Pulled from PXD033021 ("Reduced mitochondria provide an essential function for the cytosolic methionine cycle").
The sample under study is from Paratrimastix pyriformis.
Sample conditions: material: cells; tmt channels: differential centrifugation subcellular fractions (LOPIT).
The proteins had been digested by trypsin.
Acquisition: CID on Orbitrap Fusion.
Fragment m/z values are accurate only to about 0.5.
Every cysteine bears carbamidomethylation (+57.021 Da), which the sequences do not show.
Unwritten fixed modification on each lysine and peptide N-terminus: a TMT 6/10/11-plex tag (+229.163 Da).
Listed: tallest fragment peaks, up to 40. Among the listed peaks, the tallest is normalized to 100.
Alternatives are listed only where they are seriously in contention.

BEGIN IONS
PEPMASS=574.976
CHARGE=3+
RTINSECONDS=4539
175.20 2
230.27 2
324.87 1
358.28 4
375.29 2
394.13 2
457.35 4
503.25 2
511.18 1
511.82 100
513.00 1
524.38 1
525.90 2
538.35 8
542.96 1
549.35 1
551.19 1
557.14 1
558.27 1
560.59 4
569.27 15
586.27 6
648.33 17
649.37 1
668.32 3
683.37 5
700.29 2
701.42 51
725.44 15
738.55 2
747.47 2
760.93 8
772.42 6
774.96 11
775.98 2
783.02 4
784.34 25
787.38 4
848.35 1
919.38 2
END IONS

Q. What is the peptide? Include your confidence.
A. QVEDAFRPYNVR
ID confidence: confident

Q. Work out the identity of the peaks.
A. 511.82 (y8(2+)), 701.42 (b4), 648.33 (y5), 725.44 (b10(2+)), 774.96 (b11(2+)), 538.35 (b7(2+)), 772.42 (b5), 586.27 (b3), 457.35 (b2), 358.28 (b1), 668.32 (b9(2+)), 175.20 (y1), 649.37 (y5 13C)

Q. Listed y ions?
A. y1, y5 and y8.

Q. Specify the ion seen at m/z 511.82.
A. The signal at m/z 511.82 is annotated y8(2+): the last 8 residues (AFRPYNVR), charge 2+.

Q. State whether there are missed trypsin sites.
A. None present.

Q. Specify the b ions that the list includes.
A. b1, b2, b3, b4, b5, b7, b9, b10 and b11.